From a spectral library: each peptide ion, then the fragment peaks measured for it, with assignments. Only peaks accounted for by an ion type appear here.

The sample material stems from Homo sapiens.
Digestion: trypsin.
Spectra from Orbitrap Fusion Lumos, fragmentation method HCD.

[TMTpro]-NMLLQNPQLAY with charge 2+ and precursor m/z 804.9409
136.076	6	immonium Y
182.081	3	y1
198.124	8	internal PQ-CO
212.103	4	internal NP
226.118	71	internal PQ
242.150	9	internal LQ
243.109	8	internal QN
253.118	4	y2
305.214	8	cleaved tag
339.203	25	internal PQL
340.162	14	internal QNP
356.193	5	internal LQN
410.240	10	internal PQLA
419.258	13	b1
522.303	5	a2
550.298	44	b2
591.314	7	y5
635.387	9	a3
663.382	100	b3
748.471	7	a4
776.466	87	b4
876.530	7	a5
904.524	74	b5
990.571	14	a6
1001.539	10	b6-NH3
1018.567	95	b6
1243.677	4	b8
Confidence: secure

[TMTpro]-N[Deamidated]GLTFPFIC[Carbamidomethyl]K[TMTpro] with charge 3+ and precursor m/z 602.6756
120.081	78	immonium F
217.133	54	internal FP-CO
245.128	27	internal FP
297.666	3	y2-NH3^2
305.214	10	cleaved tag
306.179	11	y2^2
358.212	4	internal PFI
420.241	42	b1
451.320	59	y1
477.263	11	b2
484.782	6	y5^2
485.283	6	y5^2 13C
562.351	7	a3
590.347	18	b3
611.350	100	y2
663.398	4	a4
673.383	61	b4-H2O
691.394	42	b4
724.434	39	y3
810.467	16	a5
820.452	18	b5-H2O
838.462	64	b5
871.502	14	y4
968.555	10	y5
1054.585	4	a7
1082.584	6	b7
1083.585	8	b7 13C
Confidence: secure

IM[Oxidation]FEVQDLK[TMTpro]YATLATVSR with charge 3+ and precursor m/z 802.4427
120.081	33	immonium F
136.076	17	immonium Y
175.119	30	y1
197.128	26	b2-CH4SO
261.127	100	b2
262.151	13	y2
305.215	33	cleaved tag
344.196	15	y3-NH3
408.195	38	b3
424.154	42	internal M[Oxidation]FE
462.268	19	y4
533.304	24	y5
537.237	23	b4
646.389	28	y6
707.424	23	y10^2
747.436	46	y7
763.966	27	y11^2
818.474	55	y8
821.481	39	y12^2
821.981	61	y12^2 13C
877.003	19	y13-NH3^2
877.500	28	y13-NH3^2 13C
885.509	30	y13^2
935.044	26	y14^2
981.538	68	y9
999.568	12	y15^2
1073.096	23	y16^2
Confidence: secure